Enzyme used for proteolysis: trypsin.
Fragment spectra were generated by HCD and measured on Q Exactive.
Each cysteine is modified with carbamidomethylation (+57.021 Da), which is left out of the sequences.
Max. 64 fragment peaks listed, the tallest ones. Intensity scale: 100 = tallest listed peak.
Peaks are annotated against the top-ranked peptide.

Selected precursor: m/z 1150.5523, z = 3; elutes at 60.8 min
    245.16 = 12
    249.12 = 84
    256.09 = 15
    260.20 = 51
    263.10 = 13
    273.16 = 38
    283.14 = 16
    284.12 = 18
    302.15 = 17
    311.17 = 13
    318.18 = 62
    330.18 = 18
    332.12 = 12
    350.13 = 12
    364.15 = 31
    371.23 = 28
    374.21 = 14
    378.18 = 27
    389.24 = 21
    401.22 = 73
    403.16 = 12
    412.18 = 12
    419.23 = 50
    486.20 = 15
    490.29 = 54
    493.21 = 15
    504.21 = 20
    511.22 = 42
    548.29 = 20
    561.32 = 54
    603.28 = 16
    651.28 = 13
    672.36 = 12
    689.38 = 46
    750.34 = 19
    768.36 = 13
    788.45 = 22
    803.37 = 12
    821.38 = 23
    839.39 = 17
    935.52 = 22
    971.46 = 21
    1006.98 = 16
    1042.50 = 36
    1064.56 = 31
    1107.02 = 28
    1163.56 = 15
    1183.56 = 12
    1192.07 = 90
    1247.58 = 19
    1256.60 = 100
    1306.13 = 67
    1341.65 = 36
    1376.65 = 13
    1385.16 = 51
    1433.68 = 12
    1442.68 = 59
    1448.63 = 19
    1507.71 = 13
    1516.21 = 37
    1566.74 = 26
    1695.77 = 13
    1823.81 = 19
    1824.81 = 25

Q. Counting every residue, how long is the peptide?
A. 31 residues in total.

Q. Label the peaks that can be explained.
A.
249.12  int FT
260.20  y2
263.10  int FD
318.18  b3
332.12  int FDS-18
350.13  int FDS
364.15  int TFD
371.23  y3-18
389.24  y3
401.22  b4-18
419.23  b4
490.29  y4
511.22  int FTFD
548.29  b5-18
561.32  y5
672.36  y6-17
689.38  y6
750.34  b7-18
768.36  b7
788.45  y7
821.38  b8-18
839.39  b8
935.52  y8
971.46  y16(2+)
1006.98  y17(2+)
1042.50  y18(2+)
1064.56  y9
1107.02  y19(2+)
1163.56  y20(2+)
1183.56  y21-17(2+)
1192.07  y21(2+)
1247.58  y22-18(2+)
1256.60  y22(2+)
1306.13  y23(2+)
1341.65  y24(2+)
1376.65  y25-17(2+)
1385.16  y25(2+)
1433.68  y26-18(2+)
1442.68  y26(2+)
1507.71  y27-17(2+)
1516.21  y27(2+)
1566.74  y28(2+)

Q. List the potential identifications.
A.
- AVFTFDSAVEGLEAAYAREENDEFVQATEIK | secure

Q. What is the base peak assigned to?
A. Ion y22(2+) is the peak at m/z 1256.60: the last 22 residues (EGLEAAYAREENDEFVQATEIK), charge 2+.